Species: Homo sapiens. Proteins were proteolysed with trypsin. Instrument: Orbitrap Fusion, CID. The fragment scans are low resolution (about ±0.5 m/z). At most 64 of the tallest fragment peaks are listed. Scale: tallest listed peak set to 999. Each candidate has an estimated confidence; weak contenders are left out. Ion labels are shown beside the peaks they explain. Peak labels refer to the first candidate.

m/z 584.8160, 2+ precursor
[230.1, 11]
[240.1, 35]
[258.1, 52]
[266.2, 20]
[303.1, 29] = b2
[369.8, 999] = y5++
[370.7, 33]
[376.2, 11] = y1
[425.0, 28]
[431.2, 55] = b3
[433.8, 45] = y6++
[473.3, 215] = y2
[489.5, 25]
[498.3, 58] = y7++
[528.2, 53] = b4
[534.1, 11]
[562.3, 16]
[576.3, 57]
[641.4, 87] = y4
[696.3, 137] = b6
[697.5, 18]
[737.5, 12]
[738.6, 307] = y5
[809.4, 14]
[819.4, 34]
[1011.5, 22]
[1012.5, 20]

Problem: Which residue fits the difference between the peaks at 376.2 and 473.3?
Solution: That is a gap of 97.1, so it matches proline (P) (residue mass 97.1).

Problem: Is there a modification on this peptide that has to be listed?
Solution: Yes - acetylation on the N-terminus and a TMT 6/10/11-plex tag on K8.

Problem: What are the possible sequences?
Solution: (ac)-MEQPPAPK(tmt)
Reliability: high, 99%
Other possibilities: none

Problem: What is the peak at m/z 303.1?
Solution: m/z 303.1 is b2: the first 2 residues (ME), charge 1+.

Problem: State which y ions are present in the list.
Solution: y1, y2, y4, y5, y6 and y7.